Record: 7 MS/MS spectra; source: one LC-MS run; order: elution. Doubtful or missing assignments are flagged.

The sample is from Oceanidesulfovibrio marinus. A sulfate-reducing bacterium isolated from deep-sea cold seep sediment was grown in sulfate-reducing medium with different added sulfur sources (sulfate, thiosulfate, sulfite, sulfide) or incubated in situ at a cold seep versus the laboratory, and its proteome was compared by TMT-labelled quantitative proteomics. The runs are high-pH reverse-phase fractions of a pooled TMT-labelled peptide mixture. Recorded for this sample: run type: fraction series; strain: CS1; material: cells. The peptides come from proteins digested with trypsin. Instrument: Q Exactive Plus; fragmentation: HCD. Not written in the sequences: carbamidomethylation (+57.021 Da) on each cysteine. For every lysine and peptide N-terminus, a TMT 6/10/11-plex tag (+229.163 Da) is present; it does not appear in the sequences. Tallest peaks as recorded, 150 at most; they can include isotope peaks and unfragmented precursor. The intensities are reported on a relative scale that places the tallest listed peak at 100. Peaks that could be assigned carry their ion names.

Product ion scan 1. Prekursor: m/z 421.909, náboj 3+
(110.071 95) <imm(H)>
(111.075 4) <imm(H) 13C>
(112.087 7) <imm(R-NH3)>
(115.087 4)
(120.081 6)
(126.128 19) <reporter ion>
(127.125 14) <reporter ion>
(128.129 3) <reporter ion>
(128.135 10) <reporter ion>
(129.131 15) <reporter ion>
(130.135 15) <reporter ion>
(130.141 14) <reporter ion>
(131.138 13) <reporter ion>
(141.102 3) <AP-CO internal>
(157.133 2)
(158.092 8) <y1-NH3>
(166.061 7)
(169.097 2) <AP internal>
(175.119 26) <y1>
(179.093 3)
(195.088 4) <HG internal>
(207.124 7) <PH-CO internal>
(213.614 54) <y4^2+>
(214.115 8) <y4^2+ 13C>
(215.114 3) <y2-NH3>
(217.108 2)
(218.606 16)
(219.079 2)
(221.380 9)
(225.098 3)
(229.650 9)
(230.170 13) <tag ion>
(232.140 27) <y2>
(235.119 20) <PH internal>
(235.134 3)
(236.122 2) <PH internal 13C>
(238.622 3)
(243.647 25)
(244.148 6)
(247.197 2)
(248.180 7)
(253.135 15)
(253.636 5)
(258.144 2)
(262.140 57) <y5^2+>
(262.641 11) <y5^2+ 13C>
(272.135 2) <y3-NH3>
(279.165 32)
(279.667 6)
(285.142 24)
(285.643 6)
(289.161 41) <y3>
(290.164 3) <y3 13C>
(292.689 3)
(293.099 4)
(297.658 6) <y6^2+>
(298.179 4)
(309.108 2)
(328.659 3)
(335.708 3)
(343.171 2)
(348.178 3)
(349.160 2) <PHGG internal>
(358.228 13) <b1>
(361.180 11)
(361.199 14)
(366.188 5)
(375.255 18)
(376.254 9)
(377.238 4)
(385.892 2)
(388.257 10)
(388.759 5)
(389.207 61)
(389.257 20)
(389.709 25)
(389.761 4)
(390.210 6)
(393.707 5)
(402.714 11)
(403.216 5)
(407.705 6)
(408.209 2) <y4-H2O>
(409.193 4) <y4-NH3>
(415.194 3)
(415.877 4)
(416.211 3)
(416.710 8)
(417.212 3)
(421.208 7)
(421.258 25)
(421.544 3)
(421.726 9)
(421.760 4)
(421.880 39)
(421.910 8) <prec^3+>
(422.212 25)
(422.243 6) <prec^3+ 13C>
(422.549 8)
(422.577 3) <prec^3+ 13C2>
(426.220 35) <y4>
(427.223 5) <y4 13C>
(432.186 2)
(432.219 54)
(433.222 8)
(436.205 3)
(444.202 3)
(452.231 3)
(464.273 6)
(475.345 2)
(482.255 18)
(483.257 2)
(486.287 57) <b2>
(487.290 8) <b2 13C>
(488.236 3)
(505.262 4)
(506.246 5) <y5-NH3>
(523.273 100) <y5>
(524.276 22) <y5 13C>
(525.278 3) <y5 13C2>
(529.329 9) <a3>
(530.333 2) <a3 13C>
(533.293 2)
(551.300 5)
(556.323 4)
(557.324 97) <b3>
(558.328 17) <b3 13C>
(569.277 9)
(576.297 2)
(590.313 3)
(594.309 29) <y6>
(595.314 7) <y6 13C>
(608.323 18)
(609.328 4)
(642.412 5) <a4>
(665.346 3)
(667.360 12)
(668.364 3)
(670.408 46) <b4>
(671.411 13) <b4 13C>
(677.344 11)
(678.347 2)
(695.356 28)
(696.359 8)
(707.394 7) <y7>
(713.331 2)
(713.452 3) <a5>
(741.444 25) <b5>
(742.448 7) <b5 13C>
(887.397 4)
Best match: QQALAPHGGR
Assignment confidence: 99%
Calculated mass: 1262.7047 Da | Intensity explained: 56% | Neutral mass: 1262.705 Da

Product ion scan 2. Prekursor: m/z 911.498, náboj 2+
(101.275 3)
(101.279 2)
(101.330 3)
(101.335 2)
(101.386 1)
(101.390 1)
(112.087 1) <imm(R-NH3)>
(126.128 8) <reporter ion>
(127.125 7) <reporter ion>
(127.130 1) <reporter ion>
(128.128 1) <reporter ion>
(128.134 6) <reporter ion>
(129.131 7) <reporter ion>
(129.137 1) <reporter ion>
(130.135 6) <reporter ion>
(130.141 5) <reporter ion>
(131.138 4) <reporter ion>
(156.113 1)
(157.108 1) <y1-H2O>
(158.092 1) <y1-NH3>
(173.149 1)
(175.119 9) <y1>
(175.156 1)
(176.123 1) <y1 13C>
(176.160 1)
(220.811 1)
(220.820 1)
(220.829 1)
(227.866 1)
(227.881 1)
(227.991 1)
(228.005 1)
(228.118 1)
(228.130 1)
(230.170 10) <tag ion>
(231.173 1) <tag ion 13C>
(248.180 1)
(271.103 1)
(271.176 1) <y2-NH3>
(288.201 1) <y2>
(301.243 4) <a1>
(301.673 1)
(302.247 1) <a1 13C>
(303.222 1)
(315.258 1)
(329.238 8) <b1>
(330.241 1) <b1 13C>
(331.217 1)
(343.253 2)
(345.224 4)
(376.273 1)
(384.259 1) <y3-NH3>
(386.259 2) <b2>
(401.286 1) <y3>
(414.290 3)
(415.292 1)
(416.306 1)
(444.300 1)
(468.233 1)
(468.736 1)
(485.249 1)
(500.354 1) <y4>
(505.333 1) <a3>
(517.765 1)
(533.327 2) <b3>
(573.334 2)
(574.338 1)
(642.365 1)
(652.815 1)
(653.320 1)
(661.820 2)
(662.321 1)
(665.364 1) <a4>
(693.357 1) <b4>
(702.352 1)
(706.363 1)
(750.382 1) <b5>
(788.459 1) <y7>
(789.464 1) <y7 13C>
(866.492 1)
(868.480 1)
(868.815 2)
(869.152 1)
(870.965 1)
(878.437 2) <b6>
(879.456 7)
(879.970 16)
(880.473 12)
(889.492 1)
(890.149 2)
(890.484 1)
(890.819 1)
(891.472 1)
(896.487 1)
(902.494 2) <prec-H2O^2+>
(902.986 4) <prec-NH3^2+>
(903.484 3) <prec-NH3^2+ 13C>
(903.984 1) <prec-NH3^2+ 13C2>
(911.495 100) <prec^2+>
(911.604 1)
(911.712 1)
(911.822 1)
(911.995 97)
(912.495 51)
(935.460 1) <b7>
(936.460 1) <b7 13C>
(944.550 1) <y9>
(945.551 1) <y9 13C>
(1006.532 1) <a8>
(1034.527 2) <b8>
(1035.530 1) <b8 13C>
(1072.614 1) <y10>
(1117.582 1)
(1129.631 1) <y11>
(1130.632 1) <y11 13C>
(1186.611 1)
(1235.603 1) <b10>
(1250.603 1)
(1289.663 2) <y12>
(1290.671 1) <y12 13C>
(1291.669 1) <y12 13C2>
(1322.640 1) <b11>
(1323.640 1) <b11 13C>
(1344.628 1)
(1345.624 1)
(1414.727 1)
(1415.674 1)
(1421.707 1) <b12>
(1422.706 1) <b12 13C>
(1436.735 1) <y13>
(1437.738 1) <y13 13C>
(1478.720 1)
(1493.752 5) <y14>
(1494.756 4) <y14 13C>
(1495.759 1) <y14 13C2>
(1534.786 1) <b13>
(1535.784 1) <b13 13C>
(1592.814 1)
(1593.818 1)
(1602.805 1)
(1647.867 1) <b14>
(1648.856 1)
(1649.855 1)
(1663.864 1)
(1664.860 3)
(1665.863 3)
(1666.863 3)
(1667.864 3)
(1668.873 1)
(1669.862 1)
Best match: VGFCGQGVSNSVILR
Assignment confidence: 99%
Calculated mass: 1820.9770 Da | Intensity explained: 47% | Neutral mass: 1820.981 Da

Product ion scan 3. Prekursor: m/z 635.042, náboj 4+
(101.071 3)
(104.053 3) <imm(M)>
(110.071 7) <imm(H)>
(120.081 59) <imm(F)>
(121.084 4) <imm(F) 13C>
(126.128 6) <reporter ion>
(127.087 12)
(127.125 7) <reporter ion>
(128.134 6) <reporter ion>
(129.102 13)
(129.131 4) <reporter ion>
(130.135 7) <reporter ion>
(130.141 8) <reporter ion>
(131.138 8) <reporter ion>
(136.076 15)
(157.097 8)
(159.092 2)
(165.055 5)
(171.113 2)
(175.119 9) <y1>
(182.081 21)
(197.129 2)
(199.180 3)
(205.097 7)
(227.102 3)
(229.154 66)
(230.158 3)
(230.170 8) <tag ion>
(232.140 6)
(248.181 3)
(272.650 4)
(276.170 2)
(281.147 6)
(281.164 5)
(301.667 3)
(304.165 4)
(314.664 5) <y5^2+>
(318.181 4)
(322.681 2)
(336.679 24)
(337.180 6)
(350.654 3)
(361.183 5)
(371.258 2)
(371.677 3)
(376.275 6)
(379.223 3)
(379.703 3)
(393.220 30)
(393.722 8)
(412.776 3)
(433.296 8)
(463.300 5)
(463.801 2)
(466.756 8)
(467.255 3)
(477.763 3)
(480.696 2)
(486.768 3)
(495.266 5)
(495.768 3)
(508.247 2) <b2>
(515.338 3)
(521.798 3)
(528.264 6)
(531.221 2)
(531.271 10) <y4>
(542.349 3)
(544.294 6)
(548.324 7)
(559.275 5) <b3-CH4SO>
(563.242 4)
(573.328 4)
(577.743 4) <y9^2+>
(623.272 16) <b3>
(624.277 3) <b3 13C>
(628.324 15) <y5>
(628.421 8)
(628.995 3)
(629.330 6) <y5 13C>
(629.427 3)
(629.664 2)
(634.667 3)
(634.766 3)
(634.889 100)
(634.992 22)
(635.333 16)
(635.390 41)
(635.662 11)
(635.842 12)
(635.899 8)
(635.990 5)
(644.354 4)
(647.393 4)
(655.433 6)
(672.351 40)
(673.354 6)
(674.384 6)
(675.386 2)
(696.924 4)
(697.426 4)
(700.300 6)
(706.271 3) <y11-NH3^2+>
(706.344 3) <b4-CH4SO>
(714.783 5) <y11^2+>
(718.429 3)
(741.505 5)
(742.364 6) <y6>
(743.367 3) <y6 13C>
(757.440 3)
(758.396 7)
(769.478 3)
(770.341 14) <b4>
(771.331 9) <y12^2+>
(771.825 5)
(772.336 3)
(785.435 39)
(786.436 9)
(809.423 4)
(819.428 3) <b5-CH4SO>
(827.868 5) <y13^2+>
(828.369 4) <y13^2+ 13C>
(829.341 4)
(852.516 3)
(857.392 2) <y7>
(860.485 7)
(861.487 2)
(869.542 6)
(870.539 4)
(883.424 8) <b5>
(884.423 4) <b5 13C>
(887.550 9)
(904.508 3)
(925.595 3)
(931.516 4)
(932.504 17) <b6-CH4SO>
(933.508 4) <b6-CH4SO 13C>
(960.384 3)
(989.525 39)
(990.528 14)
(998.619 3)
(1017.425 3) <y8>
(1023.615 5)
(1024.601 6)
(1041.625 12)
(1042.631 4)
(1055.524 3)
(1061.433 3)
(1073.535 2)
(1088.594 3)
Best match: M(ox)MDFLLLCNHCDNPPCVR
Assignment confidence: 60%
Runners-up: MM(ox)DFLLLCNHCDNPPCVR 40%
Positional isomers that this scan does not fully resolve.
Neutral mass: 2536.139 Da
Another precursor seems to contribute: VVSILTTMEHSDEGR/3 at m/z 635.00, with y2 (232.140), y3 (361.183), b3 (515.338), y5 (563.242), b4 (628.421), y6 (700.300), b5 (741.505), y7 (829.341), y8 (960.384), y9 (1061.433)

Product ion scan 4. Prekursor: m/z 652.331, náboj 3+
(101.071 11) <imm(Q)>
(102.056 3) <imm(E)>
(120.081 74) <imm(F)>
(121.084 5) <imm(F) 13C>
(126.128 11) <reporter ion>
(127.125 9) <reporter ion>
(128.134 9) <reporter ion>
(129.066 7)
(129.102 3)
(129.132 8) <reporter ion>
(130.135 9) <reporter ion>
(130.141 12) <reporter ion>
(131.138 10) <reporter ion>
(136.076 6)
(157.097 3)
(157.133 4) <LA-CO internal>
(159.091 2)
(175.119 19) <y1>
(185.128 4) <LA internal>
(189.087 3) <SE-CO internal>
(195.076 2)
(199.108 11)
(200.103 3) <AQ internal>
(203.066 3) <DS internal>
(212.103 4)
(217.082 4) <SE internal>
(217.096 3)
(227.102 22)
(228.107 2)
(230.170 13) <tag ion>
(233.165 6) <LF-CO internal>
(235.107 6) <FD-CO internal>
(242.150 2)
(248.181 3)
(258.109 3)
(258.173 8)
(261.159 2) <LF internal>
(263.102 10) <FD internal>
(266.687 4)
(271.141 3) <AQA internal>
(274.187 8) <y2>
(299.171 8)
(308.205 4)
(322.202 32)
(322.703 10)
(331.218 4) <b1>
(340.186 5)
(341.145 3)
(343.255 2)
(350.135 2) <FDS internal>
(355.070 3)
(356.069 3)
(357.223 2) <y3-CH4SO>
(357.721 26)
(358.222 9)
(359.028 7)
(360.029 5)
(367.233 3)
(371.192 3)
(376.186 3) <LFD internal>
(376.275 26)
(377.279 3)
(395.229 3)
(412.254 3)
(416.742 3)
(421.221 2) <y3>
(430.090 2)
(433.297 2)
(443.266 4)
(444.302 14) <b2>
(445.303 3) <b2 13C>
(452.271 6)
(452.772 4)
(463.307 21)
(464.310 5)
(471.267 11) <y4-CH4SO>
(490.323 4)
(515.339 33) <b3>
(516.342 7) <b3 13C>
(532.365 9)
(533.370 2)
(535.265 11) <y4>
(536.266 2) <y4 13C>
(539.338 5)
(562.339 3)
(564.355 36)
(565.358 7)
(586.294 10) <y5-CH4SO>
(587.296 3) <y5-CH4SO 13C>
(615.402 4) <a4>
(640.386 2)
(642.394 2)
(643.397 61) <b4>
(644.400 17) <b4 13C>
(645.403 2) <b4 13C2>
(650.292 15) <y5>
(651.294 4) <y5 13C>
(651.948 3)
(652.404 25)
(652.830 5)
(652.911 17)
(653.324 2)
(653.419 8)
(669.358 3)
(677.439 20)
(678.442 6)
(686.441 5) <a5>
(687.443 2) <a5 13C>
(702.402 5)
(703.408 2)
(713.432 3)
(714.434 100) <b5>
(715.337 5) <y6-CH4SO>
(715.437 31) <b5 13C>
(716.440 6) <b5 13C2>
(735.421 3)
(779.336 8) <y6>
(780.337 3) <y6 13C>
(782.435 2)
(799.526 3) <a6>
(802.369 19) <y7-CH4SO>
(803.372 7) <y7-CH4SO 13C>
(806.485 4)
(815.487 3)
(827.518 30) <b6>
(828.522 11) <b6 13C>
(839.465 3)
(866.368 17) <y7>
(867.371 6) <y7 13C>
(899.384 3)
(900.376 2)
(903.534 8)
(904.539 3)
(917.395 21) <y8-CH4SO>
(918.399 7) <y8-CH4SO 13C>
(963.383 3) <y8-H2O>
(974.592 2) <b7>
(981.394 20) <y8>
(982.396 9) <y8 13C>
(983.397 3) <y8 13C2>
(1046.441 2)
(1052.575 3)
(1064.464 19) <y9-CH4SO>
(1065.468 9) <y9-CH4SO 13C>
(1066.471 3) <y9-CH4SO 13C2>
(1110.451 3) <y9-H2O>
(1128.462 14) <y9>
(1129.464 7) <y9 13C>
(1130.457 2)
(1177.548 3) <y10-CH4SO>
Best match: TLAQALFDSEDNM(ox)VR
Assignment confidence: 99%
Calculated mass: 1953.9669 Da | Intensity explained: 62% | Neutral mass: 1953.971 Da

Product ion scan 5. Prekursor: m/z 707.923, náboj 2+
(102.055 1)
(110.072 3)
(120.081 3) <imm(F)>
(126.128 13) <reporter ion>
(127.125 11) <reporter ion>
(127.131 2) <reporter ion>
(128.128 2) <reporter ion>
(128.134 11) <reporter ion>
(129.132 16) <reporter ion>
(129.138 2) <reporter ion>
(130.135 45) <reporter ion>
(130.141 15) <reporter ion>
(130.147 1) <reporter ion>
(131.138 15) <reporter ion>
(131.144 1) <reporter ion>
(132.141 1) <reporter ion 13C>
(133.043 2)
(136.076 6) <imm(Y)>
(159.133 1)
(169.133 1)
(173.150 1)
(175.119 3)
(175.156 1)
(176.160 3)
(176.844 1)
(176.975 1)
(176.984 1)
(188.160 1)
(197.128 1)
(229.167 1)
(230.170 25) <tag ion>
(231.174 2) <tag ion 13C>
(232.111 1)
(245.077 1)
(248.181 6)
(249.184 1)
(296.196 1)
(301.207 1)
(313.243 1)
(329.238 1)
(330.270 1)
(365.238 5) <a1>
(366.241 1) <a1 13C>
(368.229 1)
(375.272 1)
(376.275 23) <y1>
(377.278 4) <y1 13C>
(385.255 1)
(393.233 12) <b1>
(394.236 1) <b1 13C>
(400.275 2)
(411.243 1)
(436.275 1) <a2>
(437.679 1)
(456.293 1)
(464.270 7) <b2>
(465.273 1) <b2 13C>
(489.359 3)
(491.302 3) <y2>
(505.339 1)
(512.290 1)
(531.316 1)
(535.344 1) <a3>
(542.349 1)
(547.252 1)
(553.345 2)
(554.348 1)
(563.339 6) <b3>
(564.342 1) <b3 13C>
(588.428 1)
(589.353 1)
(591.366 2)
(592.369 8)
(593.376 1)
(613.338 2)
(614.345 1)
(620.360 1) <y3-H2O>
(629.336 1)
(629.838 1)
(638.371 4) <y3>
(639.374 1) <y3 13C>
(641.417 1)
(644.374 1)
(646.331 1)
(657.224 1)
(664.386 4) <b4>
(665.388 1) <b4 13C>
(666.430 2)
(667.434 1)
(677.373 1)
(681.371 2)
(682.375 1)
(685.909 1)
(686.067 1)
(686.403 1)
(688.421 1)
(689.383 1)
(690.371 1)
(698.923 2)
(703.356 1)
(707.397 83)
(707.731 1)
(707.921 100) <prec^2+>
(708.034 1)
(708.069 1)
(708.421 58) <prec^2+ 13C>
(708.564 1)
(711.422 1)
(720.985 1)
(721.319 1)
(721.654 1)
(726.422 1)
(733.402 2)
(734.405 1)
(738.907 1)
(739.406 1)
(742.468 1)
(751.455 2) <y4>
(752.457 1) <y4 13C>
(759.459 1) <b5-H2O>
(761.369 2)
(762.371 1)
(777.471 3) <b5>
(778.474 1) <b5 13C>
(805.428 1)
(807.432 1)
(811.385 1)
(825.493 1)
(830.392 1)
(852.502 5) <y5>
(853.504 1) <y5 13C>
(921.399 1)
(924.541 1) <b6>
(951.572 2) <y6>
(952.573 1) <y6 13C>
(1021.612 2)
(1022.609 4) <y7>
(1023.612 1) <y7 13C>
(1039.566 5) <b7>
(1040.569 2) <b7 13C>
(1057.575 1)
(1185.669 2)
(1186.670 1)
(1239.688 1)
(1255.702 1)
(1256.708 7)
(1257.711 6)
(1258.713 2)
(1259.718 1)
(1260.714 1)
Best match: YAVTLFDK
Assignment confidence: 99%
Calculated mass: 1413.8273 Da | Intensity explained: 67% | Neutral mass: 1413.831 Da

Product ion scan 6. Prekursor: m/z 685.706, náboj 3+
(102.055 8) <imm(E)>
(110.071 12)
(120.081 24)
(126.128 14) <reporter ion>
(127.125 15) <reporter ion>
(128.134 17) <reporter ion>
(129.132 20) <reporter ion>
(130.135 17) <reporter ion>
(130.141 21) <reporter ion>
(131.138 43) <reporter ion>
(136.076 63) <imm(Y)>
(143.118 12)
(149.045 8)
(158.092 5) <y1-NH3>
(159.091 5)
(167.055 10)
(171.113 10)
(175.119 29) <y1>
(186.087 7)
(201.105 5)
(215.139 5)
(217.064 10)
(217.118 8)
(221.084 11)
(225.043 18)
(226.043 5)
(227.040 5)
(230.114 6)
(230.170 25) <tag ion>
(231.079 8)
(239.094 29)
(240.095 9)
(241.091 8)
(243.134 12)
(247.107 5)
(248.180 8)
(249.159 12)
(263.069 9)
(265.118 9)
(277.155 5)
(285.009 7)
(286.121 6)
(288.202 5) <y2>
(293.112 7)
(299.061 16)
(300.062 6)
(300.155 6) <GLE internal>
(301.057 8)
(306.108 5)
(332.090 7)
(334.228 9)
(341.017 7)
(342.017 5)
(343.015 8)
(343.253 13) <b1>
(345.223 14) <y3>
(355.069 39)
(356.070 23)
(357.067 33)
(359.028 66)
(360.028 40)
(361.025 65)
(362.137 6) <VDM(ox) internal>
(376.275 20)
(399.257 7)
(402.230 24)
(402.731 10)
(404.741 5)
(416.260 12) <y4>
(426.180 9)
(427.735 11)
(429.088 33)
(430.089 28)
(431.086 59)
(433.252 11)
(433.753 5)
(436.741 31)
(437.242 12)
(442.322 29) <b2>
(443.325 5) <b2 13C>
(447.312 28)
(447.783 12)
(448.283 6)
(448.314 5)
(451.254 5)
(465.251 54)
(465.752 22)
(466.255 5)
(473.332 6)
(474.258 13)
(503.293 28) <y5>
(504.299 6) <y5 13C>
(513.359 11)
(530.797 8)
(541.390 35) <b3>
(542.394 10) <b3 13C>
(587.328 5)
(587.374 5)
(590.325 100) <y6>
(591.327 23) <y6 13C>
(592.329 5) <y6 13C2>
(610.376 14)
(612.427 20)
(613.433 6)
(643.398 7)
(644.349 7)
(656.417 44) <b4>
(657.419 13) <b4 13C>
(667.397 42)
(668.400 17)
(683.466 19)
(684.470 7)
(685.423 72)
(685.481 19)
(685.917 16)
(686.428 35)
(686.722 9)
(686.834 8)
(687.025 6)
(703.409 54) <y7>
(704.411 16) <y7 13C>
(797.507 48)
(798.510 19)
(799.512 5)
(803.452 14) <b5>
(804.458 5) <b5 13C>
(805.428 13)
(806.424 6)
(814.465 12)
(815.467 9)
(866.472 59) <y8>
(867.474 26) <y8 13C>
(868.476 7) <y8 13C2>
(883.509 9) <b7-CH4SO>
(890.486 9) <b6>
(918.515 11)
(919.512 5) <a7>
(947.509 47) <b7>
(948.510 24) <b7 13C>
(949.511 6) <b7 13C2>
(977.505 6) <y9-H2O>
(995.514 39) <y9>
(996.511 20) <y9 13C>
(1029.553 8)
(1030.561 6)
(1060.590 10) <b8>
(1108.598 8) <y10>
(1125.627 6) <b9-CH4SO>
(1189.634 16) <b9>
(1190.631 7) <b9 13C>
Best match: IVVDM(ox)SGLEYISSAGLR
Assignment confidence: 99%
Calculated mass: 2054.0921 Da | Intensity explained: 40% | Neutral mass: 2054.096 Da

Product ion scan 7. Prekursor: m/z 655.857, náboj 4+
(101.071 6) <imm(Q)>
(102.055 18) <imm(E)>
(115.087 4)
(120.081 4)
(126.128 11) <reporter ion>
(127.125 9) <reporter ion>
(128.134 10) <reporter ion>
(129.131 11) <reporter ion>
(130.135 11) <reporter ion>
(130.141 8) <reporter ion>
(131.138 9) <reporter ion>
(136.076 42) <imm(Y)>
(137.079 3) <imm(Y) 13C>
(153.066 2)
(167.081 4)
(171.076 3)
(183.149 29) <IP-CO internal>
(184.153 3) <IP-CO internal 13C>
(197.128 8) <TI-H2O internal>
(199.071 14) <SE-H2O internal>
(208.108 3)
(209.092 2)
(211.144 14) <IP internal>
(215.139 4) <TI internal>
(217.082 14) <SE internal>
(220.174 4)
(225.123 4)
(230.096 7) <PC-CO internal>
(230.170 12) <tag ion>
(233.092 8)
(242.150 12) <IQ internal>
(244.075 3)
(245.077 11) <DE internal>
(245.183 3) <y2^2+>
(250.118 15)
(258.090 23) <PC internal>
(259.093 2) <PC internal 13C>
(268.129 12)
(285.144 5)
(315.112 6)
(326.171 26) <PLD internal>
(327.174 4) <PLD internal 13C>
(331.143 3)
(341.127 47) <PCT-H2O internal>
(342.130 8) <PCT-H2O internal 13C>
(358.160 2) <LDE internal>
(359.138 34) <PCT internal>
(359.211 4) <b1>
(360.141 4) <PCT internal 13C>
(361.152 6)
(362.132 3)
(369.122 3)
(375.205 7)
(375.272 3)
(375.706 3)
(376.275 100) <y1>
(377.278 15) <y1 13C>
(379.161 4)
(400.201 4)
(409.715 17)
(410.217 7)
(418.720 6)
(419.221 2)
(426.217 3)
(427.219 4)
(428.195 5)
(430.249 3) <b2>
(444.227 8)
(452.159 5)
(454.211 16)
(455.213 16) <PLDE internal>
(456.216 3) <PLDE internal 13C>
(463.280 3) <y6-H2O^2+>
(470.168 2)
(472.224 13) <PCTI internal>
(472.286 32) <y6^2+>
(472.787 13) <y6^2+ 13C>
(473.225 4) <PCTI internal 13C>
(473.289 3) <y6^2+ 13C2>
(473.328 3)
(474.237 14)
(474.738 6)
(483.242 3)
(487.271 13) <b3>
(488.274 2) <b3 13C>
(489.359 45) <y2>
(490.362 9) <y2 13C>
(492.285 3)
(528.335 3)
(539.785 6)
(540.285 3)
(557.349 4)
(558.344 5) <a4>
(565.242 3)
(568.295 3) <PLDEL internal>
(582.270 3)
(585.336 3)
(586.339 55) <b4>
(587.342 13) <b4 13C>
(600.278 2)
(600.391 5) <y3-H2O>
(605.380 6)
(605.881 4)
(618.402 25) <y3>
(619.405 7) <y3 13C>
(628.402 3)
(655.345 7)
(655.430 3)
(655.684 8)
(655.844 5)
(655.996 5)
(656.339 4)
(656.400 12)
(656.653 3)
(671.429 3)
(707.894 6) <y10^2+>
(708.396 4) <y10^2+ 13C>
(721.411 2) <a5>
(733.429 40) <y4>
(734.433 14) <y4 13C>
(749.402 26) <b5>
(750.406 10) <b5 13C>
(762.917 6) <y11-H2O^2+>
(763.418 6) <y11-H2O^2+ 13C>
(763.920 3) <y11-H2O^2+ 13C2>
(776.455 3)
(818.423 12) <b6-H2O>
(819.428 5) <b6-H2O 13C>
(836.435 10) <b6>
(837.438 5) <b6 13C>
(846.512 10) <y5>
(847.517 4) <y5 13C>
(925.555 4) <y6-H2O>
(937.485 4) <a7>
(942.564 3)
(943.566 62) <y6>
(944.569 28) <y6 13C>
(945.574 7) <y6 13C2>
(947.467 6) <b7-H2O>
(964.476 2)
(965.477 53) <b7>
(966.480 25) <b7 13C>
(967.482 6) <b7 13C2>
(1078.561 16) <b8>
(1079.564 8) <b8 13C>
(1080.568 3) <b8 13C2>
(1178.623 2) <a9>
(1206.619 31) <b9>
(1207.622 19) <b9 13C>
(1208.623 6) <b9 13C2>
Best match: EAGVYSEIQPCTIPLDELK
Assignment confidence: 99%
Calculated mass: 2619.3872 Da | Intensity explained: 80% | Neutral mass: 2619.399 Da